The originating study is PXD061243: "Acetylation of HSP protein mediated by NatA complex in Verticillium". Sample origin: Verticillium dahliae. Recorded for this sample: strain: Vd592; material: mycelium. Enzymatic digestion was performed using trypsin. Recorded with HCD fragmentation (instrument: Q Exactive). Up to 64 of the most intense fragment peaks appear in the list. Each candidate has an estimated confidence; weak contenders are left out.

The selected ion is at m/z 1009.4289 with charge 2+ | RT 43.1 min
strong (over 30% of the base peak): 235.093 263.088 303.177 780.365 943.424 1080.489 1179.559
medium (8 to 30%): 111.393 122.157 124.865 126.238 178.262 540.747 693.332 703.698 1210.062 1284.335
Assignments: 303.177 is y3, 693.332 is y7, 780.365 is y8, 943.424 is y9, 1080.489 is y10, 540.747 is y10++, 1179.559 is y11, 263.088 is b2, 235.093 is a2
Proposed sequence: MMMTSGEAVHYSGAFDAGR - 0.90
Mods: none
Chemical formula: C84H128N24O28S3
Calculated mass: 2016.8492 Da
Precursor error: -2.9 ppm
Matched intensity: 77%
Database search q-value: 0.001
Protein match: ADP/ATP translocase (BJF96_g4084, A0A2J8CXR0)
Measured neutral mass: 2016.843 Da
Order not fixed by the main ion series: M3-A8, G13-D16, A17-R19